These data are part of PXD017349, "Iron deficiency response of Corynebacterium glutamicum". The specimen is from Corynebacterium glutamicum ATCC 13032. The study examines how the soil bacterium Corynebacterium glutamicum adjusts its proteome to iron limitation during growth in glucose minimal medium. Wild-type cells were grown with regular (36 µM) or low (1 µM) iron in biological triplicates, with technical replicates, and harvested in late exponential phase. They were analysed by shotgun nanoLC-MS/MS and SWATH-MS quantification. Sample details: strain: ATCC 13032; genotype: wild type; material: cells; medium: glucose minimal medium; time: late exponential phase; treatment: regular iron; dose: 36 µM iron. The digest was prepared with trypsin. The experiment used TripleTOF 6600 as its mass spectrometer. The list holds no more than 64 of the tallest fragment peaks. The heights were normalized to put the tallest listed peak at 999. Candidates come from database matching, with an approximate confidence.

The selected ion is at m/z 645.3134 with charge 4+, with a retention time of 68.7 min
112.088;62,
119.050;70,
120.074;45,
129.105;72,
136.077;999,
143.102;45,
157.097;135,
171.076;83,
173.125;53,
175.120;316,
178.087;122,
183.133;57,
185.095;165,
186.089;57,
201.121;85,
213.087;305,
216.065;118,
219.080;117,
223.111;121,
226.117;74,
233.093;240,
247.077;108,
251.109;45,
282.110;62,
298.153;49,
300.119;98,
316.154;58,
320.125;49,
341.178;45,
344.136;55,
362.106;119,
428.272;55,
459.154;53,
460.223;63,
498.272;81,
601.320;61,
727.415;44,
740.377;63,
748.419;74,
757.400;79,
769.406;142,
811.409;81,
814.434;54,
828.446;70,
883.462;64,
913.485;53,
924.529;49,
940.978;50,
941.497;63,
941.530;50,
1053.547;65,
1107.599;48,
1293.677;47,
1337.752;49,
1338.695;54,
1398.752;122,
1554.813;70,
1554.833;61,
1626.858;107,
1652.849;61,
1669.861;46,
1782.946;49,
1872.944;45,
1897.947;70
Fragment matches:
175.120,y1+
428.272,y3+
757.400,y6+
828.446,y7+
941.530,y8+
1554.833,y13+
1669.861,y14+
1782.946,y15+
1897.947,y16+
498.272,y4-NH3+
740.377,y6-NH3+
811.409,y7-NH3+
1053.547,y9-NH3+
769.406,y13-NH3++
1652.849,y14-NH3+
883.462,y15-NH3++
940.978,y16-NH3++
233.093,b2-H2O+
320.125,b3-H2O+
223.111,a2+
201.121,internal-SL
213.087,internal-PD
300.119,internal-SPD
459.154,internal-PDMD
136.077,immonium Y
Proposed peptide: YSSPDMDLDSLQRELANQSPRR (fairly high)
Modified residues: none
Calculated mass: 2577.2242 Da
Precursor mass error: +0.1 ppm
Bonds covered: 9 of 21
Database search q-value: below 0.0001
Protein: DUF3073 domain-containing protein (Cgl2582, Q8NMJ1)
Protein positions: 19-40
Precursor neutral mass: 2577.224 Da
Residues the ladder does not order: Y1-M6, S10-E14, N17-S19, P20-R21